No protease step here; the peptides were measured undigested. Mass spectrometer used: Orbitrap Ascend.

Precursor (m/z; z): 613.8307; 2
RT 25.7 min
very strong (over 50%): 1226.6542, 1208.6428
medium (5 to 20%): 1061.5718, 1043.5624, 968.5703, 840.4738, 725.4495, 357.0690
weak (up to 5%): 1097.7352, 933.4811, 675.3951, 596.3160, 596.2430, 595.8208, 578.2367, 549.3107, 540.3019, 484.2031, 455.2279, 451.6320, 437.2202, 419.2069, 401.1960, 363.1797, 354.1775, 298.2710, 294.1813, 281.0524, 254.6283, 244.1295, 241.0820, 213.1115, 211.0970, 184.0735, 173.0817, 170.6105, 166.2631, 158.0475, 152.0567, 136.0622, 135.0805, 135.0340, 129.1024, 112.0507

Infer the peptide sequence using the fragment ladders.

The precursor ion (m/z 613.8307, charge 2+) has a neutral mass of 1225.647 Da.

y ions, from the C-terminus, starting at water plus a proton (19.018):
y2 294.1813: +275.1635 = possibly F + K (order not shown)
y 725.4495: +431.2682 = a stretch that the mass alone does not identify
y 840.4738: +115.0243 = D
y 968.5703: +128.0965 = K
MH+ exceeds the last y ion by 258.08, corresponding to a gap consistent with E + E

b series | from N-terminus | start H+ (1.007):
b 933.4811: +932.4738 = a stretch that the mass alone does not identify
b 1061.5718: +128.0907 = K
(MH+ - H2O) less the final b ion: 147.07 = F

So far the sequence reads [gap 258.08]KD[gap 431.2682]KF, with masses in place of the unread parts.

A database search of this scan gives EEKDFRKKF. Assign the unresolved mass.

EE accounts for the 258.08 gap (calc. 258.085).
FRK accounts for the 431.2682 gap (calc. 431.264).
The whole peptide comes to 1225.646 Da, against 1225.647 measured.

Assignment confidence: confident
Ion assignments:
ion	m/z
y2	294.1813
y5	725.4495
y6	840.4738
y7	968.5703
y8++	549.3107
b7	933.4811
b8	1061.5718
y8-H2O++	540.3019
b2-H2O	241.0820
b4-H2O	484.2031
b8-H2O	1043.5624
precursor	1226.6542
internal DFR	419.2069